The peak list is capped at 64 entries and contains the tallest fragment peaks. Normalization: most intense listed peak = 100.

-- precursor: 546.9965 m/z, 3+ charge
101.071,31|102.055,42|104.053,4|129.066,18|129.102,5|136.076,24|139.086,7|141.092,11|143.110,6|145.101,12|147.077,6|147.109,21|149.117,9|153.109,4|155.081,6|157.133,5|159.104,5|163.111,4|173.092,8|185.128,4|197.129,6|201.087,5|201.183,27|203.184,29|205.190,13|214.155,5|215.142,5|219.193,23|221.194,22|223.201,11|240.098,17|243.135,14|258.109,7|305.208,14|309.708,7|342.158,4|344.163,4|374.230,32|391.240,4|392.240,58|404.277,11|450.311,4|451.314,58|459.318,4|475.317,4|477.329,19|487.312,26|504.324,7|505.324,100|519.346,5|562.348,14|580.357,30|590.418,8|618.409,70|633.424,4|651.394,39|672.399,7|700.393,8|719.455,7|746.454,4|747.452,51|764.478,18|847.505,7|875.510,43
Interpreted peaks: y1+ +K[+304.2054] = 451.314, y2+ +E = 580.357, y3+ +A = 651.394, y4+ +L = 764.478, b1+ +[+304.2054]-S = 392.240, b2+ +I = 505.324, b3+ +L = 618.409, b4+ +E = 747.452, b5+ +Q = 875.510, y2-H2O+ = 562.348, y4-NH3++ = 374.230, b2-H2O+ = 487.312, a2+ = 477.329, a3+ = 590.418, a4+ = 719.455, internal LA-CO = 157.133, internal AE-CO = 173.092, internal LA = 185.128, internal AE = 201.087, internal EQ-H2O = 240.098, internal LE = 243.135, internal EQ = 258.109, imm(Q) = 101.071, imm(E) = 102.055, whole tag = 305.208
Match: [+304.2054]-SILEQLAEK[+304.2054]
Posterior probability: 99%
Modifications: an iTRAQ 8-plex tag on the N-terminus and an iTRAQ 8-plex tag on K9; Chemical formula: C59[13C]14H127N17[15N]2O22; Mass error: -8.3 ppm; Share of listed intensity explained: 66%; Cleavages seen: 8 of 8; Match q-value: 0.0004; Observed mass: 1637.968 Da

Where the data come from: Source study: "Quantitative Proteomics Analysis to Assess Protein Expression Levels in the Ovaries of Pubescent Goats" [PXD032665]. The sample comes from Capra hircus. The sample: strain: Anhui white goat; material: ovary; itraq mix: prepubertal and pubertal ovaries. Protein digestion was performed with trypsin. Instrument of acquisition: Q Exactive HF.